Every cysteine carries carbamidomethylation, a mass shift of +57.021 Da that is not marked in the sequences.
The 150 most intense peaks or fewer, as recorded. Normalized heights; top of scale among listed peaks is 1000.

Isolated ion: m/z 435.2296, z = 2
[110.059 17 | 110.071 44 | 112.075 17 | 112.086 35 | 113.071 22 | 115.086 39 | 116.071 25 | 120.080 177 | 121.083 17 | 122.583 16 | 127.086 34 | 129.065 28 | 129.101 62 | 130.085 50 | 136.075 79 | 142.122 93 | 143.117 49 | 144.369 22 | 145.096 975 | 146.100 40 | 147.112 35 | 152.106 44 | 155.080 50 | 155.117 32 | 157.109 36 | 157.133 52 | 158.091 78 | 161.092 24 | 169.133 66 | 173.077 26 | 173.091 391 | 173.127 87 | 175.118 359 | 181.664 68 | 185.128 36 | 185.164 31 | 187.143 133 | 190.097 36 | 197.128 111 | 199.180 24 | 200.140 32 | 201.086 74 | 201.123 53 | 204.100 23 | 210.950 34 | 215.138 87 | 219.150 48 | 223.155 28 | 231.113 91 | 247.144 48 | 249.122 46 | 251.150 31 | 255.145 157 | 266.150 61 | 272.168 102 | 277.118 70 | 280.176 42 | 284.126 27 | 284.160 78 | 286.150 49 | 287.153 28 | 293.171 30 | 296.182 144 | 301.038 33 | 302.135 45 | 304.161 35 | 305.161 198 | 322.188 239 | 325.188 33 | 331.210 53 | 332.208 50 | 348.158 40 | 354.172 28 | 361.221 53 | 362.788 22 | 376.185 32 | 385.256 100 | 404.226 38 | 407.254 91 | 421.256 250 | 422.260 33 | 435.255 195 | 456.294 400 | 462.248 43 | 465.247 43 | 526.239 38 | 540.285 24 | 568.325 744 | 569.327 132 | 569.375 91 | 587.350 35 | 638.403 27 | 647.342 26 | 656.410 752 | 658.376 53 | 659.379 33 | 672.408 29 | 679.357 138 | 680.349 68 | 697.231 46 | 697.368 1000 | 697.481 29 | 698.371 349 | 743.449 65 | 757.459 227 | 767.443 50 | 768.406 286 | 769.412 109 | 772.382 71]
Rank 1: TAEFVFR - 99%
Mods: none
Calculated monoisotopic mass: 868.4443 Da
Share of listed intensity explained: 53%
Backbone bonds with an ion: 6 of 6
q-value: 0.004
Source protein: Probable methanol dehydrogenase transcriptional regulatory protein MoxR2 (moxR2, I6YGX9)
Location: 132-138
Observed mass: 868.445 Da
Stretches of unproven order: none
Explained peaks: 175.118 = y1 | 322.188 = y2 | 421.256 = y3 | 568.325 = y4 | 697.368 = y5 | 768.406 = y6 | 173.091 = b2 | 302.135 = b3 | 157.109 = y1-18 | 158.091 = y1-17 | 305.161 = y2-17 | 404.226 = y3-17 | 679.357 = y5-18 | 155.080 = b2-18 | 284.126 = b3-18 | 145.096 = a2 | 201.086 = internal AE | 219.150 = internal FV-28 | 247.144 = internal FV | 249.122 = internal EF-28 | 277.118 = internal EF | 348.158 = internal AEF | 376.185 = internal EFV | 112.086 = R-17 immonium | 120.080 = F immonium | 121.083 = F immonium M+1 | 146.100 = a2 M+1 | 422.260 = y3 M+1 | 569.327 = y4 M+1 | 698.371 = y5 M+1 | 769.412 = y6 M+1

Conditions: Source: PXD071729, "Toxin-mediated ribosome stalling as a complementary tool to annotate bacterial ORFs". The sample under study is from Mycobacterium tuberculosis H37Rv. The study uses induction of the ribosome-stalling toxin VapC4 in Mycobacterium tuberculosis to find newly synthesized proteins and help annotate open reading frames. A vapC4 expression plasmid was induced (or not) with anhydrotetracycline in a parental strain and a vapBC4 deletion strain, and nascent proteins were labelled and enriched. The digesting enzyme was trypsin. The instrument was Orbitrap Eclipse.